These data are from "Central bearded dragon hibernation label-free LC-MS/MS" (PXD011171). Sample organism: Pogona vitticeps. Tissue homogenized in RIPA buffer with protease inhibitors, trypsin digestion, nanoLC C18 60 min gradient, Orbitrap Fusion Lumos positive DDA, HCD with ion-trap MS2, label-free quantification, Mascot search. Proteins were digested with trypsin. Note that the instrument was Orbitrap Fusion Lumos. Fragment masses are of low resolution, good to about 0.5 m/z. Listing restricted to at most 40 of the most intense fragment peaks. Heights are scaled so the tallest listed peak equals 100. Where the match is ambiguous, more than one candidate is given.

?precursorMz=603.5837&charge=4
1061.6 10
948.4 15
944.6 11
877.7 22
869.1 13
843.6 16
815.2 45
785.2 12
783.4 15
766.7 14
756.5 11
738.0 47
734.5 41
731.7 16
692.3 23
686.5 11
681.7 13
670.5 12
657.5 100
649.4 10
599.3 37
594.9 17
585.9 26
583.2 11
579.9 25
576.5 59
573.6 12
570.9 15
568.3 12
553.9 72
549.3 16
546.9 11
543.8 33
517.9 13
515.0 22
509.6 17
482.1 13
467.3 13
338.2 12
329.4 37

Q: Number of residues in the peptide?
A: Residue count: 23.

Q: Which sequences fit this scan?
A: SLHETSKPAVDSSKTSVPVSVKK
Estimated probability: 99%

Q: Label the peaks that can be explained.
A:
y6 657.5
y21 3+ 738.0
y16 2+ 815.2
b14 2+ 734.5
precursor-H2O 4+ 599.3
y6 2+ 329.4
y16 3+ 543.8
b17 3+ 585.9
y20 3+ 692.3
y8 843.6
b7 783.4
y15 2+ 766.7
y13 2+ 681.7
b17-H2O 2+ 869.1
b4 467.3
b3 338.2
b13 2+ 670.5
b5 568.3
b15 2+ 785.2
y7 756.5
y9 944.6
b11 2+ 583.2
y19 3+ 649.4